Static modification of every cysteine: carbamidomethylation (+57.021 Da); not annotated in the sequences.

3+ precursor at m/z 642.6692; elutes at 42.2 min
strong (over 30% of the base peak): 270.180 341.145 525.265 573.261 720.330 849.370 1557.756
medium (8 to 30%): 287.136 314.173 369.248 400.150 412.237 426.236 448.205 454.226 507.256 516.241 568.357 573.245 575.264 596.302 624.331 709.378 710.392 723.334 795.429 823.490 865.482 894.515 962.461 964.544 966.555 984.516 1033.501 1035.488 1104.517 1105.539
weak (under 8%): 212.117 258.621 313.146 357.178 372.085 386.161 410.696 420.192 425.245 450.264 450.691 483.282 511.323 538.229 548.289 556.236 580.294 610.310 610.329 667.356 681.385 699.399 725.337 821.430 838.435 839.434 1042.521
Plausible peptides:
  VVAVPGGEIAALEFGPEDR - high
Monoisotopic mass: 1924.9894 Da | Precursor mass error: -1.9 ppm | Matched intensity: 58% | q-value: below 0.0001 | Taxon: Caulobacter vibrioides | Precursor neutral mass: 1924.986 Da | Order taken from the database: V1-A3, P5-E8, P16-R19
Peak identities: 258.621 (y4++); 270.180 (b3); 287.136 (y5++); 341.145 (internal PGGE); 357.178 (internal GGEI); 369.248 (b4); 454.226 (internal PGGEI); 516.241 (y4); 525.265 (internal PGGEIA); 556.236 (y5-NH3); 573.261 (y5); 709.378 (b8); 720.330 (y6); 849.370 (y7); 962.461 (y8); 964.544 (b11); 1033.501 (y9); 1104.517 (y10); 1557.756 (y15)

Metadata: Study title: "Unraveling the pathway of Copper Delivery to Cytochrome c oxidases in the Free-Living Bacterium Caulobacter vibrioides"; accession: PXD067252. The sample was prepared from Caulobacter vibrioides NA1000. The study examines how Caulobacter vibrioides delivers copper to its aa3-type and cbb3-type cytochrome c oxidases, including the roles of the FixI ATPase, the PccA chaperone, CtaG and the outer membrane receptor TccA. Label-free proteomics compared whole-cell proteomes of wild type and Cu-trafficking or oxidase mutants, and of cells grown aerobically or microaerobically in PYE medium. Experimental condition: strain: NA1000; material: whole cells. Protease: trypsin. Mass spectrometer: timsTOF Pro.